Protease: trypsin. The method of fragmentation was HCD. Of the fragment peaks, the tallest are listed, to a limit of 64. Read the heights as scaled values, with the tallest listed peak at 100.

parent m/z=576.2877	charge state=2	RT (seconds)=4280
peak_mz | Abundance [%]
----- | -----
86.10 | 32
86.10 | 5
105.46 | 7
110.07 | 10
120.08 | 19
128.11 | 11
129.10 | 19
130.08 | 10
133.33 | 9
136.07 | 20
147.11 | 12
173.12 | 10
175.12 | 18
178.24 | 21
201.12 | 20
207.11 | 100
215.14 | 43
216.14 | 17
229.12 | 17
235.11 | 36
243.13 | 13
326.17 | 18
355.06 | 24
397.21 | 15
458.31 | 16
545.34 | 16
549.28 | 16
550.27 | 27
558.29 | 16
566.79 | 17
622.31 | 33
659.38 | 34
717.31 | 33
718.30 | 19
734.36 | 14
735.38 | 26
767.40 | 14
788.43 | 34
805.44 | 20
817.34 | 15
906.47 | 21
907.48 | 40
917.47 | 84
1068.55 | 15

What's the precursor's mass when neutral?
1150.561 Da, which is the difference m/z − 1.00728 multiplied by 2.

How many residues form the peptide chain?
Length: 10 residues.

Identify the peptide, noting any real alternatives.
SFEENSGLIR
Match confidence: almost certain, 99%

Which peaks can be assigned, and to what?
175.12 = y1+, 458.31 = y4+, 545.34 = y5+, 659.38 = y6+, 788.43 = y7+, 917.47 = y8+, 235.11 = b2+, 207.11 = a2+, 86.10 = immonium L/I, 120.08 = immonium F

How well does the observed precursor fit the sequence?
The mass error is -0.9 ppm, as the calculated m/z is 576.2882.

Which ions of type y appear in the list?
y1, y4, y5, y6, y7 and y8.

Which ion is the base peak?
m/z 207.11 is labelled a2+, which refers to the first 2 residues (SF), charge 1+, minus CO.

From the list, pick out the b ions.
b2.